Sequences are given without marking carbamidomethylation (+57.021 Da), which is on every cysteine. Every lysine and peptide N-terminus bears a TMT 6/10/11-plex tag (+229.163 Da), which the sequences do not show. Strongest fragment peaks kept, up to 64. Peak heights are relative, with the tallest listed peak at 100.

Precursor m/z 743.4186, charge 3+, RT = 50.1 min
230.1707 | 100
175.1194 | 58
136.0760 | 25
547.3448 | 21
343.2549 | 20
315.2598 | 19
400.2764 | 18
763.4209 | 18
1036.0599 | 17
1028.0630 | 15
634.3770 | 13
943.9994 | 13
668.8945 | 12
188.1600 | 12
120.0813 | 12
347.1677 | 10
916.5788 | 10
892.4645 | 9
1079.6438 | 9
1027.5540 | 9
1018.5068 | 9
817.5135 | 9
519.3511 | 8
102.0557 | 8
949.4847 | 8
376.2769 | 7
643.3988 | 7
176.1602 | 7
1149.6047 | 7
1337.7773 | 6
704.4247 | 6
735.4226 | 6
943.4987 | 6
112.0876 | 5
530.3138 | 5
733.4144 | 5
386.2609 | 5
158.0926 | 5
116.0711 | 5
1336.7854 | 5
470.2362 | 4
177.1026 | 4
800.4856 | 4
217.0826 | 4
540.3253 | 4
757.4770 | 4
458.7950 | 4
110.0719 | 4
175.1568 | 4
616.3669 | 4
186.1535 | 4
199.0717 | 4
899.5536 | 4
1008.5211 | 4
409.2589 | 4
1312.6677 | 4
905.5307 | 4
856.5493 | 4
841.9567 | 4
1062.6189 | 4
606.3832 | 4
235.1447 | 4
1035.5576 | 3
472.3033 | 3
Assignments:
175.12,y1
347.17,y3
704.42,y4
817.51,y5
409.26,y5++
916.58,y6
458.80,y6++
1079.64,y7
540.33,y7++
1336.79,y10
668.89,y10++
733.41,y11++
943.50,y15++
343.25,b1
400.28,b2
547.34,b3
634.38,b4
763.42,b5
892.46,b6
949.48,b7
1149.60,b9
1312.67,b10
158.09,y1-NH3
800.49,y5-NH3
899.55,y6-NH3
1062.62,y7-NH3
616.37,b4-H2O
1018.51,b8-H2O
315.26,a1
519.35,a3
606.38,a4
735.42,a5
199.07,internal SE-H2O
217.08,internal SE
530.31,internal KGD
643.40,internal LKGD
102.06,immonium E
112.09,immonium R-NH3
120.08,immonium F
136.08,immonium Y
230.17,tag ion
944.00,y15++ iso1
1337.78,y10 iso1
Call: LGFSEEGSLYVLKGDR
Probability: 0.99
Mods: only the fixed ones
Molecular formula: C95[13C]8H164N22[15N]2O30
Precursor error: +3.8 ppm
Bonds covered: 13 of 15
From protein: Calsequestrin-2 (Casq2, O09161)
Protein positions: 106-121

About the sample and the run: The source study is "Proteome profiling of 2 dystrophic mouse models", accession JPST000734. The sample was prepared from Mus musculus. Conditions of this sample: strain: C57BL/6 background; material: tibialis anterior muscle; health: mixed: healthy and Duchenne muscular dystrophy models; time: 80 weeks of age; multiplexed genotypes: wild type, mdx, mdx52 (3 mice each); fraction: IEF fraction 60. Cleavage enzyme: trypsin. Spectra were recorded on Q Exactive using HCD fragmentation.